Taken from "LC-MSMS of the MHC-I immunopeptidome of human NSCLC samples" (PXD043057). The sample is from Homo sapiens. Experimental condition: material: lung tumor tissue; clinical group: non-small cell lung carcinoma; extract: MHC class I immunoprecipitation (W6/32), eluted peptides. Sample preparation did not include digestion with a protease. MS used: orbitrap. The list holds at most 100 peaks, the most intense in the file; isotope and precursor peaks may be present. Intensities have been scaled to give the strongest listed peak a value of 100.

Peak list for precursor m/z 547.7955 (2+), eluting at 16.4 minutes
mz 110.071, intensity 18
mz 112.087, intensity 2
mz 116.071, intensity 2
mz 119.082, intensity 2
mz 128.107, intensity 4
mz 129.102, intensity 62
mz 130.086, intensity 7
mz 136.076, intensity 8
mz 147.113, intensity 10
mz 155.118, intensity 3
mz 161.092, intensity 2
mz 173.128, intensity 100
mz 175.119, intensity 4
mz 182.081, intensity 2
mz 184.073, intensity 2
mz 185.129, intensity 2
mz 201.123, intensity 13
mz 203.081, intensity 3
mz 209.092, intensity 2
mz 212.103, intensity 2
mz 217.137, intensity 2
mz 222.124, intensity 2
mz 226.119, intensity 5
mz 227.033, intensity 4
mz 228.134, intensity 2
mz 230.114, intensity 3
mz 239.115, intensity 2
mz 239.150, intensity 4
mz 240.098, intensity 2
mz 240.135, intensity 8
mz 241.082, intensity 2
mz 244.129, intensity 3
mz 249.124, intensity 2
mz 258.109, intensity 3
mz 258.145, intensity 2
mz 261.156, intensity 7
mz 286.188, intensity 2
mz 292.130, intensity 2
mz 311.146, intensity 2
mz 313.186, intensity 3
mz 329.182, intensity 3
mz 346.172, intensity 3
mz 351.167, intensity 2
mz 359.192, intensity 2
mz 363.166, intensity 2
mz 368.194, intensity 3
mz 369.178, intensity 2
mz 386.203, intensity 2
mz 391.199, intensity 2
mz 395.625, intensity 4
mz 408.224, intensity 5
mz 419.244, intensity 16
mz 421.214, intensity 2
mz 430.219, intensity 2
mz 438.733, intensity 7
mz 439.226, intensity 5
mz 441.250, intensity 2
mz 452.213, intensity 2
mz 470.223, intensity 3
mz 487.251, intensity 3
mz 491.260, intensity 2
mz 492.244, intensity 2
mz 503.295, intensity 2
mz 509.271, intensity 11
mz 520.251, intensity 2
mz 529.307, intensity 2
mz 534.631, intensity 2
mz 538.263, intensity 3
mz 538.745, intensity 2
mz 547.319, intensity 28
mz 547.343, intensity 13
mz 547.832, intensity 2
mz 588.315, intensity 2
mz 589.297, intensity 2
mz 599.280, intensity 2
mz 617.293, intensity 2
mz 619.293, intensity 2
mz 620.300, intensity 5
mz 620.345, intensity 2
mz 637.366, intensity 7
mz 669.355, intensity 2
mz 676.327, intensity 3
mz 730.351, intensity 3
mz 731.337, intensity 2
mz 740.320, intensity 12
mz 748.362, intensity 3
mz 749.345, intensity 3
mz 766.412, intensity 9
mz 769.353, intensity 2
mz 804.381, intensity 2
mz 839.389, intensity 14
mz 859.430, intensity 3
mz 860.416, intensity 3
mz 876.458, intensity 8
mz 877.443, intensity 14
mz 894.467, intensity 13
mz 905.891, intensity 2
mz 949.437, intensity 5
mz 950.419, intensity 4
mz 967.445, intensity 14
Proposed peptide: TVQEKTFNK
Match confidence: 99%
Mods: none
Share of listed intensity explained: 55%
Bonds covered: 7 of 8
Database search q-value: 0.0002
Organism: Homo sapiens
Measured neutral mass: 1093.576 Da
Residues the ladder does not order: T1-V2
Assignments: 129.102 is y1-H2O | 130.086 is y1-NH3 | 147.113 is y1 | 173.128 is a2 | 201.123 is b2 | 228.134 is internal VQ | 230.114 is internal QE-CO | 240.098 is internal QE-H2O | 240.135 is internal EK-H2O | 244.129 is y2-NH3 | 249.124 is internal TF | 258.109 is internal QE | 258.145 is internal EK | 261.156 is y2 | 329.182 is b3 | 359.192 is internal EKT | 363.166 is internal TFN | 368.194 is internal QEK-H2O | 386.203 is internal QEK | 391.199 is y3-NH3 | 408.224 is y3 | 438.733 is y7-H2O^2+ | 439.226 is y7-NH3^2+ | 487.251 is internal QEKT | 491.260 is y4-H2O | 492.244 is y4-NH3 | 509.271 is y4 | 620.345 is y5-NH3 | 637.366 is y5 | 669.355 is b6-H2O | 766.412 is y6 | 876.458 is y7-H2O | 877.443 is y7-NH3 | 894.467 is y7